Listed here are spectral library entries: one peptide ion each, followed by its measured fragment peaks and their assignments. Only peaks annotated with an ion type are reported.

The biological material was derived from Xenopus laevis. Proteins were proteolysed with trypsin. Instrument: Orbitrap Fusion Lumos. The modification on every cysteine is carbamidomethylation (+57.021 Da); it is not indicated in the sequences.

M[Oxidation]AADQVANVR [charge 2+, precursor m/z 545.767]
155.081|17[b2-64] 175.119|31[y1] 191.084|94[a2] 219.079|73[b2] 226.119|16[b3-64] 290.117|25[b3] 459.269|67[y4] 513.773|33[p-64^2] 558.336|31[y5] 686.391|48[y6]
801.424|66[y7] 872.458|100[y8]
Estimated confidence: 0.99

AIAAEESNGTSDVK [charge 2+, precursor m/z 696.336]
102.055|5[imm. E] 129.102|17[y1-18] 143.081|23[internal-AA] 147.112|18[y1] 157.133|100[a2] 185.128|82[b2] 201.085|7[internal-AE] 246.180|20[y2] 256.165|42[b3] 606.312|15[y6]
720.353|16[y7] 807.383|38[y8] 936.416|26[y9] 1065.466|44[y10] 1136.508|36[y11] 1207.539|47[y12]
Estimated confidence: 0.99

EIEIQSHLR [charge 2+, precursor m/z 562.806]
101.071|3[imm. Q] 102.055|18[a1] 158.092|5[y1-17] 175.118|19[y1] 215.139|100[a2] 225.123|26[b2-18] 243.133|29[b2] 288.202|9[y2] 354.166|21[b3-18] 372.177|23[b3]
377.221|10[y6^2] 425.263|14[y3] 432.739|13[y7-18^2] 441.744|13[y7^2] 467.249|10[b4-18] 512.294|48[y4] 553.801|37[p-18^2] 622.345|6[y5-18] 623.324|9[y5-17] 640.352|79[y5]
753.436|38[y6] 882.478|60[y7]
Estimated confidence: 0.99

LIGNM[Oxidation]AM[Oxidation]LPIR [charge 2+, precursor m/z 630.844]
172.072|5[internal-GN] 175.119|15[y1] 199.181|100[a2] 227.176|24[b2] 262.085|2[internal-NM[Oxidation]] 284.197|4[b3] 285.157|2[internal-IGN] 288.204|2[y2] 319.108|6[internal-GNM[Oxidation]] 368.229|3[y3-17]
381.215|2[b4-17] 385.256|36[y3] 398.241|2[b4] 400.230|2[y7-64^2] 432.228|6[y7^2] 485.763|6[y9-64^2] 489.249|4[y8^2] 498.341|15[y4] 509.249|4[y9-17^2] 517.760|5[y9^2]
542.305|4[y10-64^2] 574.303|9[y10^2] 581.375|3[y5-64] 598.844|4[p-64^2] 645.375|14[y5] 652.414|6[y6-64] 716.412|26[y6] 799.448|7[y7-64] 863.447|8[y7] 913.491|4[y8-64]
970.513|47[y9-64] 977.487|3[y8] 1017.489|4[y9-17] 1034.511|51[y9]
Estimated confidence: 0.99

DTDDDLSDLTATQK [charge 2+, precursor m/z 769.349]
129.102|29[y1-18] 147.113|32[y1] 189.086|98[a2] 199.072|47[b2-18] 217.081|58[b2] 346.091|42[internal-DDD] 376.220|48[y3] 548.304|59[y5] 863.447|100[y8] 976.532|48[y9]
1091.553|52[y10] 1206.584|47[y11] 1321.600|65[y12]
Estimated confidence: 0.99